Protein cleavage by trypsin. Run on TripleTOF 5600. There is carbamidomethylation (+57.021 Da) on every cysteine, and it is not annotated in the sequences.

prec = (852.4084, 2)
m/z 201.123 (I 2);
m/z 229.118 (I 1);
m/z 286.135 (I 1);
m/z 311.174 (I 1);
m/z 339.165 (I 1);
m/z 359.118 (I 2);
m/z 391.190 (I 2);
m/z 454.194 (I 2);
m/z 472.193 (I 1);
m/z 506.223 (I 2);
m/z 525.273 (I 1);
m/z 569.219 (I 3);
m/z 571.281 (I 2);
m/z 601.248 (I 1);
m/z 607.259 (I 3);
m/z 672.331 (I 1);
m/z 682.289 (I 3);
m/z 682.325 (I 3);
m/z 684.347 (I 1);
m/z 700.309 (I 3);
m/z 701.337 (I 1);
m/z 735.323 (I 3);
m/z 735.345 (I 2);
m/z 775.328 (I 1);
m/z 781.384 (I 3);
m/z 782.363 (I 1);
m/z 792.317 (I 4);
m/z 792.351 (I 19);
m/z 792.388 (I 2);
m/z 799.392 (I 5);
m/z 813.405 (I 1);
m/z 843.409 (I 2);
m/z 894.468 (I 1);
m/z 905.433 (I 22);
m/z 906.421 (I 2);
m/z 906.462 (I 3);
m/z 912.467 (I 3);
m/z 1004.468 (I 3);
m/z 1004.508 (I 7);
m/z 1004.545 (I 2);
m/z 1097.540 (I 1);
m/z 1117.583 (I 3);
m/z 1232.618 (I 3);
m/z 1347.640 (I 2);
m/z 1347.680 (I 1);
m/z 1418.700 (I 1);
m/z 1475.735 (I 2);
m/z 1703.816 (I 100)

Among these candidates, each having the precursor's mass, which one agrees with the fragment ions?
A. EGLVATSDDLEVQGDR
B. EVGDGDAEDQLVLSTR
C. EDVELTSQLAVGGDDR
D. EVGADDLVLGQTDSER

Selected: D, EVGADDLVLGQTDSER. Matching the b and y ions to the spectrum gives 0 for A, 3 for B, 0 for C and 17 for D.

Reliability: 0.99
Identified fragments:
a2	201.123
b2	229.118
b3	286.135
b4-H2O	339.165
GADD internal	359.118
y3	391.190
b5-H2O	454.194
y4	506.223
b6-H2O	569.219
y5	607.259
b7	700.309
y13-NH3++	701.337
y6	735.323
y7-NH3	775.328
b8-H2O	781.384
y7	792.351
b8	799.392
prec-H2O++	843.409
b9-H2O	894.468
y8	905.433
b9	912.467
y9	1004.508
b11	1097.540
y10	1117.583
y11	1232.618
y12	1347.640
y13	1418.700
prec	1703.816